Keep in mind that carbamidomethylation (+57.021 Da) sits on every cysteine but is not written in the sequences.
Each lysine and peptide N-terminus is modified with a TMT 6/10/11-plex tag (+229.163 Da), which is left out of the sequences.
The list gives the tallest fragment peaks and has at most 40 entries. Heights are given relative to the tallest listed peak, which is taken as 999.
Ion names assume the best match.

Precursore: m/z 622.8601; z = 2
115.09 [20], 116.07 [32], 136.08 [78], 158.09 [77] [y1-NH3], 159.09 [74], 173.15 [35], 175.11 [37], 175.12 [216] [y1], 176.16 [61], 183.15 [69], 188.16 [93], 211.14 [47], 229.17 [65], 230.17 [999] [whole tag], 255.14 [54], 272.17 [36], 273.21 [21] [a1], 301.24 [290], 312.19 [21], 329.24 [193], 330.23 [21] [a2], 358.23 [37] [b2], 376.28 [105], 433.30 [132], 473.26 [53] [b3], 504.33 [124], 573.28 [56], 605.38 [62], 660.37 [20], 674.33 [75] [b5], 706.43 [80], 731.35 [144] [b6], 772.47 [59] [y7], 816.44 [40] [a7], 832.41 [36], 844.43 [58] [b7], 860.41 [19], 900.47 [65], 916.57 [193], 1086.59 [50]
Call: AGDNSGLLLR, probability 0.99
Modified residues: only the fixed ones
Error: -2.5 ppm
Intensity explained: 46%
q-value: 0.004
Protein: Elongation factor Tu (TUF1, A0A2C5WVA8)
Position in protein: 313-322
Observed mass: 1243.706 Da

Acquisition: Enzyme used for proteolysis: trypsin. The instrument in this experiment was Q Exactive; ions were fragmented by HCD.